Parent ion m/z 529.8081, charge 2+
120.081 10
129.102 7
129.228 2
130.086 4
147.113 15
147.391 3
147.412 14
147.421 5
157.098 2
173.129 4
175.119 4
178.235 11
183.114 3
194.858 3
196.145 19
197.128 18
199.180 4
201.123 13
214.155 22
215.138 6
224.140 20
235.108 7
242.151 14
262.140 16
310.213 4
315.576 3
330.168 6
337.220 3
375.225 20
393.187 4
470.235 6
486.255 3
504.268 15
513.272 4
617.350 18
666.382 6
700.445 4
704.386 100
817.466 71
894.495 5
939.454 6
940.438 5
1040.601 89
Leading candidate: QLISLELDK [very strong, 99%]
Share of listed intensity explained: 61%
Bond coverage: 7 of 8
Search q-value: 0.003
Precursor neutral mass: 1057.602 Da
Order taken from the database: Q1-L2
Ion assignments:
- y6, 704.386
- y7, 817.466
- a2, 214.155
- b2-H2O, 224.140
- y3, 375.225
- y5, 617.350
- y2, 262.140
- y4, 504.268
- y1, 147.113
- b2, 242.151
- int(IS), 201.123
- y1-H2O, 129.102
- b6-H2O, 666.382
- int(SLE), 330.168
- b8-H2O, 894.495
- y1-NH3, 130.086
- int(IS-CO), 173.129
- b3-H2O, 337.220
- int(IS-H2O), 183.114
- y4-H2O, 486.255

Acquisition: Species in the dataset: Spodoptera frugiperda and Trichoplusia ni. Sample conditions: strain: High Five; material: cells; extract: tryptic peptides, high pH reversed-phase prefractionated; method: MaxQuant Andromeda peak list, HCD FTMS. The proteins were cleaved with trypsin. Note that fragments of known charge are reported as if singly charged.